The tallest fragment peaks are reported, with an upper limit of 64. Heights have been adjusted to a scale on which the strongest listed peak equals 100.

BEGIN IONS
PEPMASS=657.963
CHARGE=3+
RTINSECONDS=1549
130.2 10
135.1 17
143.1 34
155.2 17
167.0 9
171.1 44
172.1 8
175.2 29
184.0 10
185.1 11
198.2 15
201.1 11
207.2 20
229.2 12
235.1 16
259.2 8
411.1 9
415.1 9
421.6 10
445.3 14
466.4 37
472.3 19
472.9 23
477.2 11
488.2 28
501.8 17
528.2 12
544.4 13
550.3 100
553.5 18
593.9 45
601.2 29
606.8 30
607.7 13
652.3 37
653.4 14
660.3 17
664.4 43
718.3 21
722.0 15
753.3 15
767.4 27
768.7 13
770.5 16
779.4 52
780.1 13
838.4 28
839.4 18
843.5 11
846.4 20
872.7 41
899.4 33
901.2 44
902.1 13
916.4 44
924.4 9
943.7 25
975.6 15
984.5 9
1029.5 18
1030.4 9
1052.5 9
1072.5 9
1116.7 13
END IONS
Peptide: GGGGGEDDDLPGASAAGQERR
Match confidence: 0.99
Mods: none; Elemental formula: C76H122N28O34; Calculated mass: 1970.8678 Da; Intensity explained: 30%; Backbone bonds with an ion: 7 of 20
Annotated peaks: 175.2 y1; 201.1 a4; 229.2 b4; 415.1 b6; 501.8 y10²⁺; 601.2 y18³⁺; 606.8 y12²⁺; 652.3 prec-H2O³⁺; 664.4 y13²⁺ or b16²⁺; 722.0 y14²⁺; 779.4 y15²⁺; 872.7 y17²⁺; 899.4 b20²⁺; 901.2 y18²⁺

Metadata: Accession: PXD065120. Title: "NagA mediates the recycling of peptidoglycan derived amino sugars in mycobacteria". The material is from Mycolicibacterium smegmatis. The digest was prepared with trypsin. MS used: Orbitrap Fusion. Fragment masses are of low resolution, good to about 0.5 m/z.